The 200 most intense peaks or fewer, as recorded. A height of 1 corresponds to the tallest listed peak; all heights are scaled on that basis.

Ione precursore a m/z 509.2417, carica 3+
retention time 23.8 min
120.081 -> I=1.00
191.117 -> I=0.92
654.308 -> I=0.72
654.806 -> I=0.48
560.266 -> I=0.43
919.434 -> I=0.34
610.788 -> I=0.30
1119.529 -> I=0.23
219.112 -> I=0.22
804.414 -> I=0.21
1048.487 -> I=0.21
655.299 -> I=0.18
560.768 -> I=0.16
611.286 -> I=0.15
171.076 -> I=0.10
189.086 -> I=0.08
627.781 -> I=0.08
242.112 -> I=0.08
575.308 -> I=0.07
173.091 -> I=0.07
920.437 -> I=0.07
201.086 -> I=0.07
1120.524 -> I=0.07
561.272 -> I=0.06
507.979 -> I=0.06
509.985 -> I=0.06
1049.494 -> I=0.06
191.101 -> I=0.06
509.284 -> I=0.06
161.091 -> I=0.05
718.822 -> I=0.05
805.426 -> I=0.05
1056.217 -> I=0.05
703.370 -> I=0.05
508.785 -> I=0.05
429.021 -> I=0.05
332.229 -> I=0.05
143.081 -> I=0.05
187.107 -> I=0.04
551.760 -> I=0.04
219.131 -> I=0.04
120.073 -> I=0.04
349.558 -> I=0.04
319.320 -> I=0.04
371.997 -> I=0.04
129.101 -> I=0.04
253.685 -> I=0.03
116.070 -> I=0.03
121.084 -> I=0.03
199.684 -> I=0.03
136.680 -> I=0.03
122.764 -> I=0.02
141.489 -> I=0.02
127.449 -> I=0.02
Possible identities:
1. AFSTAEDTQNEGKK 99%
PTMs: none; Molecular formula: C63H100N18O26; Explained intensity: 84%; Protein match: Translation initiation factor IF-3, mitochondrial (MTIF3, Q9H2K0); Species: Homo sapiens; Order taken from the database: A1-F2, N10-E11, G12-K14
Ion assignments:
- 120.081: imm F
- 121.084: imm F iso1
- 129.101: y_1-H2O
- 161.091: internal-ST-CO
- 171.076: internal-ST-H2O
- 173.091: internal-TA
- 189.086: internal-ST
- 191.117: a_2
- 201.086: internal-AE
- 219.112: b_2
- 332.229: y_3
- 551.760: y_10-NH3++
- 560.266: y_10++
- 560.768: y_10++ iso1
- 561.272: y_10++ iso2
- 575.308: y_5
- 610.788: y_11++
- 611.286: y_11++ iso1
- 654.308: y_12++
- 654.806: y_12++ iso1
- 703.370: y_6
- 718.822: y_13-H2O++
- 804.414: y_7
- 919.434: y_8
- 920.437: y_8 iso1
- 1048.487: y_9
- 1049.494: y_9 iso1
- 1119.529: y_10
- 1120.524: y_10 iso1

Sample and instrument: Sample source (organism): Homo sapiens. Proteolysis was carried out with trypsin. Fragmentation by HCD.